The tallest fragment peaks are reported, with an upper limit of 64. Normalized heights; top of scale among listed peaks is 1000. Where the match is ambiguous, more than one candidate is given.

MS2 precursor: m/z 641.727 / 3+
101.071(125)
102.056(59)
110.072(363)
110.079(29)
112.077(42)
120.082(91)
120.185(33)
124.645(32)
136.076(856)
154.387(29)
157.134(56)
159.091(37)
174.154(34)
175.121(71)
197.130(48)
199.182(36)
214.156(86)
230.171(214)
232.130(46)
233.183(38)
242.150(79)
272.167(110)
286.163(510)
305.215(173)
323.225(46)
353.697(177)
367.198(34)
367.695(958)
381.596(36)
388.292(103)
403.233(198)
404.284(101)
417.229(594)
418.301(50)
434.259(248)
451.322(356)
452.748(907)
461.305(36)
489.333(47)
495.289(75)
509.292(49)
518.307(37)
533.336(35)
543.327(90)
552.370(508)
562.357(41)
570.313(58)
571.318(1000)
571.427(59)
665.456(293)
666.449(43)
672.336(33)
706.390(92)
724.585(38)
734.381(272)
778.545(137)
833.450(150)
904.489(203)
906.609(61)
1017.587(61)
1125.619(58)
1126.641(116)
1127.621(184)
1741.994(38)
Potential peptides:
* (tmtpro)-EHYVAIQLLTK(tmtpro) - 99%
Modified residues: a TMTpro tag on the N-terminus and a TMTpro tag on K11 | Chemical formula: C77[13C]14H149N17[15N]4O23 | Calculated monoisotopic mass: 1922.1486 Da | Cleavages seen: 10 of 10 | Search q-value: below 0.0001 | Protein match: A-kinase anchor protein 9 (Akap9, Q70FJ1) | Residues whose order the peaks leave open: none
Fragment matches: 571.318 b2, 367.695 b3^2+, 452.748 b5^2+, 136.076 imm Y, 417.229 b4^2+, 286.163 b2^2+, 552.370 y2, 110.072 imm H, 451.322 y1, 665.456 y3, 734.381 b3, 434.259 b1, 904.489 b5, 1127.621 b7-18, 305.215 intact tag, 833.450 b4, 778.545 y4, 101.071 imm Q, 706.390 a3, 543.327 a2, 214.156 IQ-28 internal, 242.150 IQ internal, 102.056 imm E, 509.292 b6^2+

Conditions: Organism: Mus musculus. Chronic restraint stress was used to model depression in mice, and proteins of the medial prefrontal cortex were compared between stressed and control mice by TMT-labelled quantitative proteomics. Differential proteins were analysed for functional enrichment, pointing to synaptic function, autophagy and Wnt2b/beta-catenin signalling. Experimental condition: material: medial prefrontal cortex. Digestion was done with trypsin. Instrument = Orbitrap Fusion Lumos.